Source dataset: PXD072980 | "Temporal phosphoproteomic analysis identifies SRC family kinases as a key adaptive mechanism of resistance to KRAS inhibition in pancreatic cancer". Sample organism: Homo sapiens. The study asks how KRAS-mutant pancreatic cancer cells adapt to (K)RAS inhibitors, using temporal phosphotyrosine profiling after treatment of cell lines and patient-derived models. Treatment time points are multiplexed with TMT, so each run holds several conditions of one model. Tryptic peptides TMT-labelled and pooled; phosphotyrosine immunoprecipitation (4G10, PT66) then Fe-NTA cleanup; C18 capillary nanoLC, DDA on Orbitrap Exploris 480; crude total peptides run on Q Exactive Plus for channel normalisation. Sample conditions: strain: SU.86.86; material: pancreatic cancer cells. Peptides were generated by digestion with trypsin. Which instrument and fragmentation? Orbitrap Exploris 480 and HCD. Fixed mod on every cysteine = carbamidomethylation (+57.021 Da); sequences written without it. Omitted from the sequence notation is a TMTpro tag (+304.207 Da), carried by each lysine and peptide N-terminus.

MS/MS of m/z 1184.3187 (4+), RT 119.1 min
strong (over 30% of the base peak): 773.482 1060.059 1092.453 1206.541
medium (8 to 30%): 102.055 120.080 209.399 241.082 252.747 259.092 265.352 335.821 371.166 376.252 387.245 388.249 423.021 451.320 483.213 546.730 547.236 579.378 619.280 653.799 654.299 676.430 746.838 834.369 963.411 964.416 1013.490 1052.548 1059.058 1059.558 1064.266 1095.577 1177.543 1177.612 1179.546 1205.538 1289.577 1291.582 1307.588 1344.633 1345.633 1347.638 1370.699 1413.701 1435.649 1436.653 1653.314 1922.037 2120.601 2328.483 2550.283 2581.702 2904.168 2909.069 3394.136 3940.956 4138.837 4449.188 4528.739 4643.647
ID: AY[Phospho]SQEEITQGFEETGDTLYAPYSTHFQLQNQPPQK (probable, 90%)
PTMs: phosphorylation on Y2; Theoretical neutral mass: 4733.2460 Da; Mass error: -0.1 ppm; Intensity explained: 48%; Backbone bonds with an ion: 11 of 34; Protein match: Retinoic acid-induced protein 3 (GPRC5A, Q8NFJ5); Organism: Homo sapiens; Neutral mass: 4733.246 Da; Order taken from the database: S3-Q4, T8-A20, P21-Q31
Peak identities: 451.320 = y1+, 579.378 = y2+, 676.430 = y3+, 773.482 = y4+, 387.245 = y4++, 1059.058 = y15++, 376.252 = b1+, 619.280 = b2+, 834.369 = b4+, 963.411 = b5+, 1092.453 = b6+, 1205.538 = b7+, 4138.837 = b33-NH3+, 1177.543 = a7+, 241.082 = internal-EE-H2O, 259.092 = internal-EE, 371.166 = internal-QNQ, 102.055 = Imm-E, 120.080 = Imm-F, 1059.558 = y15++ iso1, 1060.059 = y15++ iso2